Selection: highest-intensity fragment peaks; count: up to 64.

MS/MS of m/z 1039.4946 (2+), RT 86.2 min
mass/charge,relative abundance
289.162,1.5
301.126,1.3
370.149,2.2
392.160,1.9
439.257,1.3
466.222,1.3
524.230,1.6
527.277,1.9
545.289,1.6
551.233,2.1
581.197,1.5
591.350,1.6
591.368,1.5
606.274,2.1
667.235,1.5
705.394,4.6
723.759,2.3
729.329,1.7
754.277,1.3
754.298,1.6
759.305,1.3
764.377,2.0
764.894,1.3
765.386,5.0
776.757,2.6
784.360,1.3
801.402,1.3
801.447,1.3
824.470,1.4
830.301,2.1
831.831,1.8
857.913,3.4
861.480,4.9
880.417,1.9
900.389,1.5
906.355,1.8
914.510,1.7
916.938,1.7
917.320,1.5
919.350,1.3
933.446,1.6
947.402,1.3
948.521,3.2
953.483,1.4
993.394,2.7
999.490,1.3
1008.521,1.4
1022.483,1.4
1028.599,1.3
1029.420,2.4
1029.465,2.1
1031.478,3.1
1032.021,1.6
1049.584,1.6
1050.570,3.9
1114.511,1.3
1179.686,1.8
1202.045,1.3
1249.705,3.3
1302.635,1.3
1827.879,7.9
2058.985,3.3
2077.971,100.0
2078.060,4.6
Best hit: SYGGWMM[+15.9949]SLTSGVNSMLLK, 60% or SYGGWM[+15.9949]MSLTSGVNSMLLK, 30%
The peaks do not settle the modification site.
Protein: Heme-binding protein 1 (LOC115170880, A0A673XAC0)
Peak labels, taking the likeliest candidate: 2077.971: parent, 1827.879: y17, 861.480: y8, 705.394: y6, 1249.705: y12, 948.521: y9, 1029.420: b9, 551.233: b5, 764.377: y14 2+, 591.350: y5, 1049.584: y10

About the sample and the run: Digested with trypsin. Run on timsTOF Pro.